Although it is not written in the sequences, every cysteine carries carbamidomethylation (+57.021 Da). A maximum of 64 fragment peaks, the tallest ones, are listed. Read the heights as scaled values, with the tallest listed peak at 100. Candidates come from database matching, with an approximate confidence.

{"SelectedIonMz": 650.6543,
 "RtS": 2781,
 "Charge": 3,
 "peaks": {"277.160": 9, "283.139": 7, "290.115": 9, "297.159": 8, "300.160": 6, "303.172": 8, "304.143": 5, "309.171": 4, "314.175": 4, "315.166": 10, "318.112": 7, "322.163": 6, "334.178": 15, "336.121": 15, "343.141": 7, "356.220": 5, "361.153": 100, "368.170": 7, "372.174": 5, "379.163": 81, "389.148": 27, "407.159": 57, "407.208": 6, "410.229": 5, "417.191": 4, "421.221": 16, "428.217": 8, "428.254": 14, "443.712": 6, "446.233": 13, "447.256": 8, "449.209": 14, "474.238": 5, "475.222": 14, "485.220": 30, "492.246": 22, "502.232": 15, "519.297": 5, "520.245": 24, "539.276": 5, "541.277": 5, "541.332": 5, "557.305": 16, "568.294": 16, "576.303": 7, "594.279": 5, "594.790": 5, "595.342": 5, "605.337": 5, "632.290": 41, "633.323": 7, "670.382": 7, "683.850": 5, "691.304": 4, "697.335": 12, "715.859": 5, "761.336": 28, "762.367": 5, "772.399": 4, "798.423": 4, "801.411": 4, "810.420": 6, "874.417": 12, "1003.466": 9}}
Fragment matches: 485.220 (y3 +YM[Oxidation]R) | 632.290 (y4 +F) | 761.336 (y5 +E) | 874.417 (y6 +L) | 1003.466 (y7 +E) | 502.232 (y7²⁺) | 594.790 (y9²⁺ +GK) | 715.859 (y11²⁺ +LE) | 772.399 (y12²⁺ +I) | 407.159 (b4) | 520.245 (b5 +I) | 633.323 (b6 +L) | 762.367 (b7 +E) | 474.238 (b9²⁺ +GK) | 304.143 (y2-H2O) | 421.221 (y3-CH4SO) | 568.294 (y4-CH4SO) | 697.335 (y5-CH4SO) | 810.420 (y6-CH4SO) | 389.148 (b4-H2O) | 379.163 (a4) | 492.246 (a5) | 297.159 (internal EGK-H2O) | 315.166 (internal EGK) | 334.178 (internal GYI) | 336.121 (internal DGY) | 356.220 (internal ILE) | 428.254 (internal LEGK)
Call: ADGYILEGKELEFYM[Oxidation]R 0.99
PTMs: oxidation on M15; Precursor mass error: +8.7 ppm; Matched intensity: 59%; Bond coverage: 9 of 15; Source protein: 40S ribosomal protein S8 (F2D483); Location: 198-213; Protein's organism: Hordeum vulgare; Measured neutral mass: 1948.941 Da

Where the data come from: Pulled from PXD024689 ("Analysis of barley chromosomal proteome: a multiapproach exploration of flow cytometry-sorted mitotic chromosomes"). Species of origin: Hordeum vulgare. Experimental condition: strain: Morex. The enzyme used for digestion was trypsin. Mass spectrometer: maXis.